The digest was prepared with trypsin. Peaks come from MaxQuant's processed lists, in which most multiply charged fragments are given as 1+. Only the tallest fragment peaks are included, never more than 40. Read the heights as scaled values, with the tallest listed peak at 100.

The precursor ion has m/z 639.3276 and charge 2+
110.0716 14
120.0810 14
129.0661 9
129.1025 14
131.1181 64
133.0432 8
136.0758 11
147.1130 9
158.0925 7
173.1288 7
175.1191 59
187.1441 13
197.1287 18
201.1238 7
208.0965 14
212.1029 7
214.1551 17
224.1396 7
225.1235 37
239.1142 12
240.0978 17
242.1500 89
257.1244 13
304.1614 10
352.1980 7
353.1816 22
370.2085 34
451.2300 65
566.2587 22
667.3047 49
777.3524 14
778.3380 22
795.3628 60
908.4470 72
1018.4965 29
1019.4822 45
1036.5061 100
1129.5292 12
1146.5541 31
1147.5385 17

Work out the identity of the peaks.
mz,ion
175.1191,y1+ +R
304.1614,y2+ +E
451.2300,y3+ +F
566.2587,y4+ +D
667.3047,y5+ +T
795.3628,y6+ +Q
908.4470,y7+ +L
1036.5061,y8+ +Q
242.1500,b2+ +IQ
370.2085,b3+ +Q
158.0925,y1-NH3+
777.3524,y6-H2O+
778.3380,y6-NH3+
1018.4965,y8-H2O+
1019.4822,y8-NH3+
1146.5541,y9-H2O+
1147.5385,y9-NH3+
224.1396,b2-H2O+
225.1235,b2-NH3+
352.1980,b3-H2O+
353.1816,b3-NH3+
214.1551,a2+
257.1244,QQ internal
120.0810,imm. F

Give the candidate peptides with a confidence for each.
IQQLQTDFER, 99%

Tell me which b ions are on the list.
b2 and b3.